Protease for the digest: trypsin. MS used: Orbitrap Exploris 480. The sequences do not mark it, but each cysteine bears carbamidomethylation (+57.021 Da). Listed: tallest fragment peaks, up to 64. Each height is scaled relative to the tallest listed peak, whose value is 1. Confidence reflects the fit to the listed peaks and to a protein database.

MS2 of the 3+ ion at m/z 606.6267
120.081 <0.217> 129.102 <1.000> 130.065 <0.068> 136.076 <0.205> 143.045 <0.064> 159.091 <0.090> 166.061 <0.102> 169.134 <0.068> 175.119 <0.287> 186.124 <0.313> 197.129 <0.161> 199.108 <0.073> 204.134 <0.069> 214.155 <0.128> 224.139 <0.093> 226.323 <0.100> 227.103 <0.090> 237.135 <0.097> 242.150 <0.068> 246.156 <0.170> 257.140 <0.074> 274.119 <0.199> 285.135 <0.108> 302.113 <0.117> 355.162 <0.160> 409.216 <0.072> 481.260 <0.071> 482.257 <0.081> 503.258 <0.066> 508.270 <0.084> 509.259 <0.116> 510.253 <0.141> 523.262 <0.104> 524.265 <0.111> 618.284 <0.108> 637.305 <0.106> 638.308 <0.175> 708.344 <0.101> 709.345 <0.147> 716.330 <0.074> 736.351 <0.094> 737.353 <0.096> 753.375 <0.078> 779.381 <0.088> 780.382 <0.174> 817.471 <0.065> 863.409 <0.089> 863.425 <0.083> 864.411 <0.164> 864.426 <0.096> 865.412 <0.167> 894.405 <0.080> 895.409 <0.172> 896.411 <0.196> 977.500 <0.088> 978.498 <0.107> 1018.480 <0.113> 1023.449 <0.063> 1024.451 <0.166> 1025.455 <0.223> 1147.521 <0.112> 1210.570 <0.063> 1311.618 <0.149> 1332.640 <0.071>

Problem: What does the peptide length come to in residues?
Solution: 16 residues.

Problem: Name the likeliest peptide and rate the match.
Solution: DWALGKEGETLDQEAR
How sure: 99%

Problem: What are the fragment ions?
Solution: [(159.09, "W immonium"), (175.12, "y1"), (246.16, "y2"), (274.12, "a2"), (302.11, "b2"), (503.26, "y4"), (618.28, "y5"), (638.31, "y11^2"), (1018.48, "y9"), (1147.52, "y10"), (1332.64, "y12")]

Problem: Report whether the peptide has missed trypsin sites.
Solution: 1 (after K6).

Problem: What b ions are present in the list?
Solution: b2.

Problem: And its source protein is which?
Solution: Microtubule-associated protein 1A (Map1a, P34926), residues 1515 to 1530; it is shared, with other genes numbering 1.